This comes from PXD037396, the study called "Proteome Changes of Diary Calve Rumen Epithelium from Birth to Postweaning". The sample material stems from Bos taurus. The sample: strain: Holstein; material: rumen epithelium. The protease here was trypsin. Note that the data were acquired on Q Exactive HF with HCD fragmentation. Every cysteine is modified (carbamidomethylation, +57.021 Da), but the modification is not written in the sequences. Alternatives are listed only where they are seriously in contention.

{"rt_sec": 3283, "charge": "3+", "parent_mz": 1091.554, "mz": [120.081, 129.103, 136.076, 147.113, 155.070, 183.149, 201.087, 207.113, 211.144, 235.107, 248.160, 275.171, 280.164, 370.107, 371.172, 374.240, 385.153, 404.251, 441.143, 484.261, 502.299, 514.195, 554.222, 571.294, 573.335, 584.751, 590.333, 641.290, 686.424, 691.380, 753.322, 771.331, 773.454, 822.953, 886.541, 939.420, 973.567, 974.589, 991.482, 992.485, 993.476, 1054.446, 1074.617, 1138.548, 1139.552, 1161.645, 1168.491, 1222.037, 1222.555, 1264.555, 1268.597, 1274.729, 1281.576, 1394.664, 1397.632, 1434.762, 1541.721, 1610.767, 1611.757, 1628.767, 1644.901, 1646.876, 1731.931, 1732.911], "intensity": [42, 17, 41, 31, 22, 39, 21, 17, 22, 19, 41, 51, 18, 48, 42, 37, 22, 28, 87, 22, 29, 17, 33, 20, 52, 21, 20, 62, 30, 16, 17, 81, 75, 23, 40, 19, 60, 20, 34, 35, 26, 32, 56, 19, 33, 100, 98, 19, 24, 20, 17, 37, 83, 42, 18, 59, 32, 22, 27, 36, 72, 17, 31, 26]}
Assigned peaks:
147.113  y1 +K
275.171  y3 +GA
374.240  y4 +V
502.299  y5 +Q
573.335  y6 +A
686.424  y7 +L
773.454  y8 +S
886.541  y9 +L
973.567  y10 +S
1074.617  y11 +T
1161.645  y12 +S
1274.729  y13 +L
1434.762  y14 +C
1644.901  y16 +PI
822.953  y16²⁺
1731.931  y17 +S
385.153  b3 +(-17.03)-QLC
514.195  b4 +E
771.331  b6 +KE
939.420  b8 +PA
1054.446  b9 +D
1168.491  b10 +N
584.751  b10²⁺
1281.576  b11 +I
641.290  b11²⁺
1394.664  b12 +L
1541.721  b13 +F
1628.767  b14 +S
129.103  y1-H2O
207.113  b2-H2O
753.322  b6-H2O
1264.555  b11-NH3
1610.767  b14-H2O
183.149  int(PI-CO)
211.144  int(PI)
235.107  int(FS)
371.172  int(PIC)
484.261  int(PICL)
571.294  int(PICLS)
120.081  F immonium
1611.757  b14-H2O+i
Best match: (-17.03)-QLCEKEPADNILFSPICLSTSLSLAQVGAK, 99%
Modified residues: cyclisation to pyroglutamate on the N-terminus
Share of listed intensity explained: 71%
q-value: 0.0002
Protein match: Serpin B5 (SERPINB5, A0A3Q1NF64)
Species: Bos taurus
Observed mass: 3271.640 Da
Stretches of unproven order: Q1-C3, K5-E6, P7-A8, P15-I16, G28-A29
Likely interfering peptide: SGTIFDNFLITNDEAYAEEFGNETWGVTK, charge 3, m/z 1090.17; its peaks: y2 248.160, y4 404.251, y5 590.333, y6 691.380, y9 991.482, y10 1138.548